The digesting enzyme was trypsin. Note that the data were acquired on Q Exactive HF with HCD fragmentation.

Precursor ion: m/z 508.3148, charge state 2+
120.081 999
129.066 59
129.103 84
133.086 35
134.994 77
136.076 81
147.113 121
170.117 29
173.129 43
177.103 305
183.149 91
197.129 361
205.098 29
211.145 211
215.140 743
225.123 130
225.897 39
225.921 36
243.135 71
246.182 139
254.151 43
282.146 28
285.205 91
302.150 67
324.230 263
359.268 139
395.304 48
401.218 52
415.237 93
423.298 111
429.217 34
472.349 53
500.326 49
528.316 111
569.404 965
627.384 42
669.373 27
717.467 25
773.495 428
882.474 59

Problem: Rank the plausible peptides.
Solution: EIGFPLIVK (99%)

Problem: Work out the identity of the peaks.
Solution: 120.081 [immonium F]; 569.404 [y5]; 215.140 [a2]; 773.495 [y7]; 177.103 [int(GF-CO)]; 324.230 [int(PLI)]; 211.145 [int(PL)]; 246.182 [y2]; 359.268 [y3]; 225.123 [b2-H2O]; 147.113 [y1]; 423.298 [int(PLIV)]; 415.237 [int(IGFP)]; 183.149 [int(PL-CO)]; 285.205 [y5++]; 129.103 [y1-H2O]; 243.135 [b2]; 302.150 [int(GFP)]; 472.349 [y4]; 429.217 [b4-H2O]; 205.098 [int(GF)]; 282.146 [b3-H2O]

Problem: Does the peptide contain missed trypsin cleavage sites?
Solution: There are none.

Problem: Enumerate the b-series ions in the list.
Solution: b2.

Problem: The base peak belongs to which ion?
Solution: m/z 120.081: immonium F, the immonium ion of phenylalanine.